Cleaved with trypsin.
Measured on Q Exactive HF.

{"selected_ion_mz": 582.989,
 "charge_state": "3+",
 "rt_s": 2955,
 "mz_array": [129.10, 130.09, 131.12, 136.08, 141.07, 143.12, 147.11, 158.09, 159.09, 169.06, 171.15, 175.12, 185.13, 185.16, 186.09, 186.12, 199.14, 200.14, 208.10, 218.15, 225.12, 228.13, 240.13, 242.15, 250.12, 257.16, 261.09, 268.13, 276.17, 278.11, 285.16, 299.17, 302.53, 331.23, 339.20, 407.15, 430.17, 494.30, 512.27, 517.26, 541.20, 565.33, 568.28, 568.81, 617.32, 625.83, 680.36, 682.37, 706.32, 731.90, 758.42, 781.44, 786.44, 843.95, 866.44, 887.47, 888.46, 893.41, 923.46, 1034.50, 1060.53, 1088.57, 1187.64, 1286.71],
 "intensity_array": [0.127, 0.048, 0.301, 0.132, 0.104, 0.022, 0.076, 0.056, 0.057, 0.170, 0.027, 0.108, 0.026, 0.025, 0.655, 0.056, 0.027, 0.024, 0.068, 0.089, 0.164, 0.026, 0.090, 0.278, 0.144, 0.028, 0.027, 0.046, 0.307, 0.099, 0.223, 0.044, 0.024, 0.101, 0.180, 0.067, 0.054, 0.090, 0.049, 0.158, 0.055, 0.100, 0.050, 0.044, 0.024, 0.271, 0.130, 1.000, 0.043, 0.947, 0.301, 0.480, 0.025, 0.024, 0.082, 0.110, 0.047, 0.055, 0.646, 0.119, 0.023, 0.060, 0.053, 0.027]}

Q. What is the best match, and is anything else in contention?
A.
#1 ANVVINLIGREYETR | 99%

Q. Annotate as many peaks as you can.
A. 682.37 is y11 2+, 731.90 is y12 2+, 186.09 is b2, 781.44 is y13 2+, 276.17 is y2, 625.83 is y10 2+, 285.16 is b3, 169.06 is b2-NH3, 136.08 is immonium Y, 175.12 is y1, 158.09 is a2, 893.41 is y7-NH3, 568.28 is y4, 512.27 is y8 2+, 268.13 is b3-NH3, 568.81 is y9 2+, 257.16 is a3, 171.15 is VV-CO internal, 199.14 is VV internal, 228.13 is IN internal, 200.14 is IN-CO internal, 617.32 is y10-NH3 2+

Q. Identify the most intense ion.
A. m/z: 682.37 | Ion: y11 2+ | Description: the last 11 residues (INLIGREYETR), charge 2+

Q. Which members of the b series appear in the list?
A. b2 and b3.

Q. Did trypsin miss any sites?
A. 1, after R10.